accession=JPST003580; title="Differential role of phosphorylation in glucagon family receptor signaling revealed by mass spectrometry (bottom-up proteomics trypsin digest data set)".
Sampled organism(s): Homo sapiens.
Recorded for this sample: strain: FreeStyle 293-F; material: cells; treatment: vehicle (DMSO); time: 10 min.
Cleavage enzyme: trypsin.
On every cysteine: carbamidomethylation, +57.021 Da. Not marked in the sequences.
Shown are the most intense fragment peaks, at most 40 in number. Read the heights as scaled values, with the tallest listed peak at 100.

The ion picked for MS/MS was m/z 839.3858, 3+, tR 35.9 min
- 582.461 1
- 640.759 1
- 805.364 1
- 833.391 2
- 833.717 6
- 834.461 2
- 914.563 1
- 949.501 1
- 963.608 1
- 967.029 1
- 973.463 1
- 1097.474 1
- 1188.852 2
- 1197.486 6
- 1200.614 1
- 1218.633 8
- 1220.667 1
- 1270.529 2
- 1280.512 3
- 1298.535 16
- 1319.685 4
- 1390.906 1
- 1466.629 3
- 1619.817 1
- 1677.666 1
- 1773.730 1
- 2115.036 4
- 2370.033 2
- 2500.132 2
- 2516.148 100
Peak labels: 834.461 [y8]; 949.501 [y9]; 1218.633 [y12]; 1319.685 [y13]; 1619.817 [y15]; 2115.036 [y20]; 1197.486 [b11]; 1298.535 [b12]; 1466.629 [b14]; 2370.033 [b23]; 1200.614 [y12-H2O]; 1280.512 [b12-H2O]; 640.759 [b12-H2O 2+]; 833.391 [precursor-H2O 3+]; 833.717 [precursor-NH3 3+]; 2516.148 [precursor]
ID: DNGDGTHTVHYTPATDGPYTVAVK
Estimated confidence: probable
Molecular formula: C109H162N30O39
Error: -10.3 ppm
Explained intensity: 90%
Measured neutral mass: 2515.136 Da
Order not shown by the fragments: D1-D4, G5-V9, H10-Y11, P13-A14, G17-V23